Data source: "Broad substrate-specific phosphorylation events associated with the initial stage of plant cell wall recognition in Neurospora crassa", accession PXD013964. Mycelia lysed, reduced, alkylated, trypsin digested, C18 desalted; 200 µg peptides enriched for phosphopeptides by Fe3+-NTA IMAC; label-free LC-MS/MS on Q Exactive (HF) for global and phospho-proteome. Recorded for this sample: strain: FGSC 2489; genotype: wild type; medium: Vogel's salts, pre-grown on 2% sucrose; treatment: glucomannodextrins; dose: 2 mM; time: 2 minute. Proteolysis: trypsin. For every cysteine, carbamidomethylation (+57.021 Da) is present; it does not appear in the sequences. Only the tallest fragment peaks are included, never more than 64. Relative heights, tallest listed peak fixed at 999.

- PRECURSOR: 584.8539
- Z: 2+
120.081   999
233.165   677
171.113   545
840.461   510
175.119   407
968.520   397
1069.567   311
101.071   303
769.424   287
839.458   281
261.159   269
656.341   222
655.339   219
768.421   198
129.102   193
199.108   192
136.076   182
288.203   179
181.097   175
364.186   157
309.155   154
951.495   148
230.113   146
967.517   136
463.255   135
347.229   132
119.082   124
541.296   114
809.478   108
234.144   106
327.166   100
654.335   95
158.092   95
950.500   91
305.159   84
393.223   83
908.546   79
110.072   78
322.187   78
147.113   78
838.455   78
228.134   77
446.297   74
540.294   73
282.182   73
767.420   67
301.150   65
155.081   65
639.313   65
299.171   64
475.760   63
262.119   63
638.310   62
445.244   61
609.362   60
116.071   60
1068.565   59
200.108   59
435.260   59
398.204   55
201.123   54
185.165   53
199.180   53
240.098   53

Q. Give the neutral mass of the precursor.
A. The neutral mass is 1167.693 Da, from (m/z − 1.00728) × 2.

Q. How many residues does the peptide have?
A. Length: 10 residues.

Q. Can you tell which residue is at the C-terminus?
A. The residue is lysine (K).

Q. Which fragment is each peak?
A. 147.113 y_1 +K, 234.144 y_2 +S, 347.229 y_3 +L, 446.297 y_4 +V, 609.362 y_5 +Y, 809.478 y_7 +SL, 908.546 y_8 +V, 261.159 b_2 +FL, 129.102 y_1-H2O, 233.165 a_2, 364.186 internal SLY, 463.255 internal VSLY, 120.081 imm F, 136.076 imm Y

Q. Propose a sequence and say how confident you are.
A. {"FLVSLYVLSK": 0.99}